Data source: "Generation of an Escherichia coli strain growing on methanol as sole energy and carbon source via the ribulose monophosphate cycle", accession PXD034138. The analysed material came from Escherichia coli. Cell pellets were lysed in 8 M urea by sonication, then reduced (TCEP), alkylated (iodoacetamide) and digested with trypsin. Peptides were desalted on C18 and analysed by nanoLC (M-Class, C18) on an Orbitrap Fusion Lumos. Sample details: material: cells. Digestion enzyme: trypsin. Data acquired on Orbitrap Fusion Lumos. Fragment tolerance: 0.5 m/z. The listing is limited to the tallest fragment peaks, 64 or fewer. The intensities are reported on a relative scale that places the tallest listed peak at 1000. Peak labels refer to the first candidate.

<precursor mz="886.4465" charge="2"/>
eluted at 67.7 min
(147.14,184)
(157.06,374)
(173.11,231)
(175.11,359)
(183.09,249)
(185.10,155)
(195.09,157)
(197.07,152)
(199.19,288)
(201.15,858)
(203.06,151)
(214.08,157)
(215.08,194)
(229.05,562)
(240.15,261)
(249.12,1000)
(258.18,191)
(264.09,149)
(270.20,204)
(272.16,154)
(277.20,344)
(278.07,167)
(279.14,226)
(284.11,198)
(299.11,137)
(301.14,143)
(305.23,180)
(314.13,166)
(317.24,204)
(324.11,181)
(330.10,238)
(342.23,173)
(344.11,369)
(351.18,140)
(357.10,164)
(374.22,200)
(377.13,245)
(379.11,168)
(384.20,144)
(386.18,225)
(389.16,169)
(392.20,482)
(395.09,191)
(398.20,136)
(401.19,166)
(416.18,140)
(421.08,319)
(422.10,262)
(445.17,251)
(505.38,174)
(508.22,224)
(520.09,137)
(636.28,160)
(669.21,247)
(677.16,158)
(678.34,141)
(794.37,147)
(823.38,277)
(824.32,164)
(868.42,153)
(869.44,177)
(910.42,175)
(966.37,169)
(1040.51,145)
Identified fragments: 147.14 -> y1; 669.21 -> y5; 823.38 -> y7; 910.42 -> y8; 277.20 -> b2; 392.20 -> b3; 505.38 -> b4; 258.18 -> y2-NH3; 386.18 -> y3-NH3; 374.22 -> b3-H2O; 249.12 -> a2; 824.32 -> y7 iso1
Candidate peptides:
1) LYDLDIESPGHEQKK | firm
Modifications: none
Molecular formula: C78H122N20O27
Matched intensity: 25%
Bonds covered: 7 of 14
Taxon: Escherichia coli
Neutral mass: 1770.878 Da